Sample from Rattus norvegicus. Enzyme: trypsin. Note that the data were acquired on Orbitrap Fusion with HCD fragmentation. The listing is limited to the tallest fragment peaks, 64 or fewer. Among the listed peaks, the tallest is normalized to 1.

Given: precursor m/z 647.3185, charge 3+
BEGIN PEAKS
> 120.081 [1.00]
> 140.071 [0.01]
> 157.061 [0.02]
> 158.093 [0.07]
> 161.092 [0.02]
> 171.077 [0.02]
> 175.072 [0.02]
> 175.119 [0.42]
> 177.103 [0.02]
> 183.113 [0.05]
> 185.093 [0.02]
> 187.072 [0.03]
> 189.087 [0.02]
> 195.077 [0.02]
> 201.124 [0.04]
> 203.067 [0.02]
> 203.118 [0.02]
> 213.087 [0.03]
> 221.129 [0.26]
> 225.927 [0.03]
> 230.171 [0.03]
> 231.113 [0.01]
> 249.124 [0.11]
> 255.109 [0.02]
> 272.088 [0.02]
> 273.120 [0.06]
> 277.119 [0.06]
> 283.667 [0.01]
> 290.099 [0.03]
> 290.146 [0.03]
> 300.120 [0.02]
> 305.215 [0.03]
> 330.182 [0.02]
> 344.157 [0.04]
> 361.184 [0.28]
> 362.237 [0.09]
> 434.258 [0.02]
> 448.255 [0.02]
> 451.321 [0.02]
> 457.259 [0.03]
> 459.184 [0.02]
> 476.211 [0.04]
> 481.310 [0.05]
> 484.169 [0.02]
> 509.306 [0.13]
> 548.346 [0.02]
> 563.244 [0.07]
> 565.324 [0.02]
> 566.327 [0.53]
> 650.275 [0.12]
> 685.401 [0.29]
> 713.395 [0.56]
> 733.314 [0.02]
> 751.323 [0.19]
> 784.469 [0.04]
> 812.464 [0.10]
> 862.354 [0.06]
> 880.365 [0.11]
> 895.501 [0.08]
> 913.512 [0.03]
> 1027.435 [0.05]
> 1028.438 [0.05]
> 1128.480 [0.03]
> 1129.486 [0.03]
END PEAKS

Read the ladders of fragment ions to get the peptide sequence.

The precursor's neutral mass is 1938.934 Da, given m/z 647.3185 and charge 3+.

The y series is read from the C-terminus and starts from water plus a proton (19.018):
y1 175.119: +156.101 = R
y2 290.146: +115.027 = D
y3 361.184: +71.038 = A
y4 476.211: +115.027 = D
y5 563.244: +87.033 = S
y6 650.275: +87.031 = S
y7 751.323: +101.048 = T
y8 880.365: +129.042 = E
y9 1027.435: +147.070 = F
y10 1128.480: +101.045 = T
Difference between MH+ and the last y ion: 811.46 = a gap of unknown composition

b series read N-terminus first; origin at a proton (1.007):
b1 362.237: +361.230 = G with the terminal +304.21
b2 509.306: +147.069 = F
b3 566.327: +57.021 = G
b4 713.395: +147.068 = F
b5 812.464: +99.069 = V
b6 913.512: +101.048 = T

This spectrum was matched to (+304.21)-GFGFVTFETSSDADR, which has a computed mass of 1938.928 Da.

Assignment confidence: confident
Explained peaks: y1 = 175.12 | y2 = 290.15 | y3 = 361.18 | y4 = 476.21 | y5 = 563.24 | y6 = 650.28 | y7 = 751.32 | y8 = 880.37 | y9 = 1027.44 | y10 = 1128.48 | b1 = 362.24 | b2 = 509.31 | b3 = 566.33 | b4 = 713.40 | b5 = 812.46 | b6 = 913.51 | y1-17 = 158.09 | y2-17 = 273.12 | y3-17 = 344.16 | y4-17 = 459.18 | y7-18 = 733.31 | y8-18 = 862.35 | b6-18 = 895.50 | a2 = 481.31 | a4 = 685.40 | a5 = 784.47 | internal-SS-18 = 157.06 | internal-TS-28 = 161.09 | internal-TS-18 = 171.08 | internal-SS = 175.07 | internal-VT-18 = 183.11 | internal-DA = 187.07 | internal-TS = 189.09 | internal-VT = 201.12 | internal-SD = 203.07 | internal-TF-28 = 221.13 | internal-TF-18 = 231.11 | internal-TF = 249.12 | internal-SSD-18 = 272.09 | internal-FE = 277.12 | internal-SSD = 290.10 | F immonium = 120.08 | tag ion = 305.22 | y9 M+1 = 1028.44 | y10 M+1 = 1129.49